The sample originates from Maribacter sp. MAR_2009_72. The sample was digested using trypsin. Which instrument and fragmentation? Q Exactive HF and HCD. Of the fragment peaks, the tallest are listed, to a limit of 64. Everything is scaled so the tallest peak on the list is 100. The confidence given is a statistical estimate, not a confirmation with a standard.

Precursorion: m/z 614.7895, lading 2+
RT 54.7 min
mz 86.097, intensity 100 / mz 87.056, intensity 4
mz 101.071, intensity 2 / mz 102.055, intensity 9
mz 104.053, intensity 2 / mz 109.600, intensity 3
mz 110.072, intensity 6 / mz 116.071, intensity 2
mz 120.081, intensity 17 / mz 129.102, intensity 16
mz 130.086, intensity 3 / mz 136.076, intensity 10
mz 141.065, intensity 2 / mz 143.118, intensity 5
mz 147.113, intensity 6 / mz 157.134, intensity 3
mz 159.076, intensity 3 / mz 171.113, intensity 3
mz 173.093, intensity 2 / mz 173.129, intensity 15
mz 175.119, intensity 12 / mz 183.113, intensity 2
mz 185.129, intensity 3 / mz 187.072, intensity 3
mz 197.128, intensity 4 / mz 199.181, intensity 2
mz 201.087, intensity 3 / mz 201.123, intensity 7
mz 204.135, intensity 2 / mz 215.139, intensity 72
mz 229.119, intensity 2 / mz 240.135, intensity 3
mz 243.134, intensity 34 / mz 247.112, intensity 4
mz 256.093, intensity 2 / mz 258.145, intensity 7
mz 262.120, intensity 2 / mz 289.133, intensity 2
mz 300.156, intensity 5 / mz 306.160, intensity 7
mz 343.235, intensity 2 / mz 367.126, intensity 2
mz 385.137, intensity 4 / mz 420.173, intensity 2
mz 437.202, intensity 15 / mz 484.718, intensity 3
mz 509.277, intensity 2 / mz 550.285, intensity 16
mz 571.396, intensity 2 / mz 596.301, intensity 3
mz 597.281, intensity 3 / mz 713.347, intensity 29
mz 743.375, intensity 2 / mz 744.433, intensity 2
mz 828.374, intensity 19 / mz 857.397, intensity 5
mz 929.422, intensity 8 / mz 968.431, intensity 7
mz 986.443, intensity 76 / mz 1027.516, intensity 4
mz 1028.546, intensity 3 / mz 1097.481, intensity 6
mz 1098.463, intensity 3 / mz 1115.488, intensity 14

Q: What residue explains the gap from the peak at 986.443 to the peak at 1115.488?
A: The two peaks differ by 129.045; this matches glutamate (E), residue mass 129.043.

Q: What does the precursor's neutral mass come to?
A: From (m/z − 1.00728) × 2 we get 1227.564 Da.

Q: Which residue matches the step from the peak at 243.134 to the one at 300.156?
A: Measured gap 57.022 versus residue mass 57.021: a match to glycine (G).

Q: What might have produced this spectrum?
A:
#1 LEGTDYLMMR	high, 99%

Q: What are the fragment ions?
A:
ion	m/z
L/I immonium	86.097
E immonium	102.055
M immonium	104.053
Y immonium	136.076
GT-H2O internal	141.065
GT internal	159.076
y1	175.119
EG internal	187.072
a2	215.139
b2	243.134
y2-NH3	289.133
b3	300.156
y2	306.160
y3-NH3	420.173
y3	437.202
y8-H2O 2+	484.718
y4	550.285
y5	713.347
y6	828.374
y7	929.422
y8-H2O	968.431
y8	986.443
y9-H2O	1097.481
y9-NH3	1098.463
y9	1115.488

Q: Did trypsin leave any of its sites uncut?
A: None.

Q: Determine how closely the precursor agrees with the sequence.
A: Theory gives m/z 614.7887; the error is then +1.4 ppm.

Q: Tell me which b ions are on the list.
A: b2 and b3.

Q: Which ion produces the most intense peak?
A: That's L/I immonium at m/z 86.097, in other words the immonium ion of leucine or isoleucine.